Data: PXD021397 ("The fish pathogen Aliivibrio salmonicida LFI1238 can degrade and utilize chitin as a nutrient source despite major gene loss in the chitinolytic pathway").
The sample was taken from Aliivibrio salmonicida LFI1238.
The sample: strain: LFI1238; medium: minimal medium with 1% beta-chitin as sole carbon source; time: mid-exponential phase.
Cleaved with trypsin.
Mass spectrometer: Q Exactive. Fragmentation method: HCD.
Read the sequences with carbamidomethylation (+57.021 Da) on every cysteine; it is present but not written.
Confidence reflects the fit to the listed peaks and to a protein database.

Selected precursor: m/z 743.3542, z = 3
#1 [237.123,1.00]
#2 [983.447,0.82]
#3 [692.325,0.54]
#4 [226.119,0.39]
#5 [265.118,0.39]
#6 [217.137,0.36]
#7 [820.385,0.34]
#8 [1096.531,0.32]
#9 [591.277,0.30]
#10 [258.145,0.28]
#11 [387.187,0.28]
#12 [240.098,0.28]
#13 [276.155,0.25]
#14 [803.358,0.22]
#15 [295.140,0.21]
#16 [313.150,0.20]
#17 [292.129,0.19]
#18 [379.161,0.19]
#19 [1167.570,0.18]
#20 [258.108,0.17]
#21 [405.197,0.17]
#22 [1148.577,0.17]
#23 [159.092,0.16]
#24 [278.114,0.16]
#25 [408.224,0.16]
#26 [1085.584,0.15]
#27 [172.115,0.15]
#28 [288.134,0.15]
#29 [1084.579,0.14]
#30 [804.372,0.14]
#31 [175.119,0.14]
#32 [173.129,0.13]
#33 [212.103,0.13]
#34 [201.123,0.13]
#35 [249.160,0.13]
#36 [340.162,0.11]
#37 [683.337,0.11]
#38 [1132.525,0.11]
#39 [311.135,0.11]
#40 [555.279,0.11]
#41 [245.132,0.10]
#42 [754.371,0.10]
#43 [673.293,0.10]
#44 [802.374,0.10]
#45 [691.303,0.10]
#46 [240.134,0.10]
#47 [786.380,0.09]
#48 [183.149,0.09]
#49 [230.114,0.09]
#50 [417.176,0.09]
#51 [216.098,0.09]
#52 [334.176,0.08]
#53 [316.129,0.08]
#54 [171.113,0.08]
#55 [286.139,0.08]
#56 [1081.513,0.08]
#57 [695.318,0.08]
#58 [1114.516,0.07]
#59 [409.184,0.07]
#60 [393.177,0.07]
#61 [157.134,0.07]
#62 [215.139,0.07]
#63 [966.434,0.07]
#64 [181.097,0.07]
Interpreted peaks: y2+ +EK = 276.155; y3+ +E = 405.197; y4+ +W = 591.277; y5+ +T = 692.325; y6+ +Q = 820.385; y7+ +Y = 983.447; y8+ +L = 1096.531; y9+ +A = 1167.570; b2+ +TY = 265.118; b3+ +N = 379.161; b6+ +PQS = 691.303; b10+ = 1132.525; y2-H2O+ = 258.145; y3-H2O+ = 387.187; y6-H2O+ = 802.374; y6-NH3+ = 803.358; b6-H2O+ = 673.293; b7-H2O+ = 786.380; b10-H2O+ = 1114.516; a2+ = 237.123; SI-CO internal = 173.129; SI internal = 201.123; NP internal = 212.103; QS internal = 216.098; PQ internal = 226.119; QT internal = 230.114; EQ-H2O internal = 240.098; EQ internal = 258.108; YN internal = 278.114; TW internal = 288.134; YQ internal = 292.129; PQS-H2O internal = 295.140; PQS internal = 313.150; WE internal = 316.129; NPQ internal = 340.162; YQT internal = 393.177; TWE internal = 417.176; PQSIE internal = 555.279; PQSIEQ internal = 683.337; imm(W) = 159.092
Candidate peptides:
  TYNPQSIEQALYQTWEEK (0.99)
Chemical formula: C100H146N24O34
From protein: Valine--tRNA ligase (valS, B6EMT0)
Taxon: Aliivibrio salmonicida
Stretches of unproven order: T1-Y2, P4-S6, I7-Q9, E17-K18